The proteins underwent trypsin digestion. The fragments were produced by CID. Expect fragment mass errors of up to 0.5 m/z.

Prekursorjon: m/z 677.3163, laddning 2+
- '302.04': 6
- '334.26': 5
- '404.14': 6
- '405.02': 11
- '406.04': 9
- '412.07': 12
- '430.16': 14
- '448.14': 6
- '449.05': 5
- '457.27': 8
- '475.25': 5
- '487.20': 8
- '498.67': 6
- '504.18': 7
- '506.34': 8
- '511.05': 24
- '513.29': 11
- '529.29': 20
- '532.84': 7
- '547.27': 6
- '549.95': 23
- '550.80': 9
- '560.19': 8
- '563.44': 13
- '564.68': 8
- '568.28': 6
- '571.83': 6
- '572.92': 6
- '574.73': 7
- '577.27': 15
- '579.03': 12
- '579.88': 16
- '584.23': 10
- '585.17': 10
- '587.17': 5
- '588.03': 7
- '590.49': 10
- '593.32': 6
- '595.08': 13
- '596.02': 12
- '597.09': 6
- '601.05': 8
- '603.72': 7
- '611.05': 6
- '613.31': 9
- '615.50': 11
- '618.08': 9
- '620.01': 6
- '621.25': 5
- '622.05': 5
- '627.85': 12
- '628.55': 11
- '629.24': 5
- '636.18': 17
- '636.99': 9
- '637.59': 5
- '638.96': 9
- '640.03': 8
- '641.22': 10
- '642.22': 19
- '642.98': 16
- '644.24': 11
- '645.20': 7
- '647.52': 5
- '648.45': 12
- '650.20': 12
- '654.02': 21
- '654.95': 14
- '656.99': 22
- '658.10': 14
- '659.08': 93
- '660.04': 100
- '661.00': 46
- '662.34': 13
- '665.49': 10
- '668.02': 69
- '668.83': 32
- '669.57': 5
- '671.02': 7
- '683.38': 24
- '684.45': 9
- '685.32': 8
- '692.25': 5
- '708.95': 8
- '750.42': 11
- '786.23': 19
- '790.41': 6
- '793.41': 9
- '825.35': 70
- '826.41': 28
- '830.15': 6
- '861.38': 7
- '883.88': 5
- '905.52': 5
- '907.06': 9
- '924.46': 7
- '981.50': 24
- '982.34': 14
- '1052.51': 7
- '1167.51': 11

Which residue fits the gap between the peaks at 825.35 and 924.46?
Subtraction gives 99.11, which matches the residue mass of valine (V) (99.07).

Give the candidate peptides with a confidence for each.
SVDAGVYDDVASR
Match probability: 99%

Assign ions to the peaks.
430.16 -> b5, 529.29 -> b6, 547.27 -> y5, 662.34 -> y6, 668.02 -> precursor-H2O^2, 692.25 -> b7, 825.35 -> y7, 826.41 -> y7 isotope, 924.46 -> y8, 981.50 -> y9, 982.34 -> y9 isotope, 1052.51 -> y10, 1167.51 -> y11

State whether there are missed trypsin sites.
No.